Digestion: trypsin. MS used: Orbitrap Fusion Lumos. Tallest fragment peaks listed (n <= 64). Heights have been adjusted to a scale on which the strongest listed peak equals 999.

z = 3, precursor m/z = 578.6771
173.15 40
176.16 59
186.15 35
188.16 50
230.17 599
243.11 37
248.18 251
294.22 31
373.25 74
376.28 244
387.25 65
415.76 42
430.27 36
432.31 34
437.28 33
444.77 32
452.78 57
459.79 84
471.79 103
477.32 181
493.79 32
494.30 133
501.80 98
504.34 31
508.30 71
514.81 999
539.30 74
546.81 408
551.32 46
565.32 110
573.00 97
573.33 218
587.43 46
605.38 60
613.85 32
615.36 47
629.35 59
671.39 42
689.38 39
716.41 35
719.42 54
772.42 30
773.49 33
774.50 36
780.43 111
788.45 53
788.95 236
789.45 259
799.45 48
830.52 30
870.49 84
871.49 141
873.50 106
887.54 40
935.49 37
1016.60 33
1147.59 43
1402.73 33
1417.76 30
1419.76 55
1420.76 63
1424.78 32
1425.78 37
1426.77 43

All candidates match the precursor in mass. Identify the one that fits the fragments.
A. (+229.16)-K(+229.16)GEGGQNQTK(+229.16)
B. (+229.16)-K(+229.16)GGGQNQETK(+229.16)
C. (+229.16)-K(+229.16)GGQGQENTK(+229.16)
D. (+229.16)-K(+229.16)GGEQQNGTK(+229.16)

A; (+229.16)-K(+229.16)GEGGQNQTK(+229.16). Looking at matched b and y ions, we get 15 for A, 6 for B, 6 for C and 8 for D.

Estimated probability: 99%
Fragment ions: 376.28 is y1 | 477.32 is y2 | 605.38 is y3 | 719.42 is y4 | 1147.59 is y9 | 587.43 is b1 | 294.22 is b1++ | 773.49 is b3 | 387.25 is b3++ | 830.52 is b4 | 415.76 is b4++ | 887.54 is b5 | 508.30 is b6++ | 565.32 is b7++ | 629.35 is b8++ | 573.00 is p-NH3+++ | 230.17 is tag ion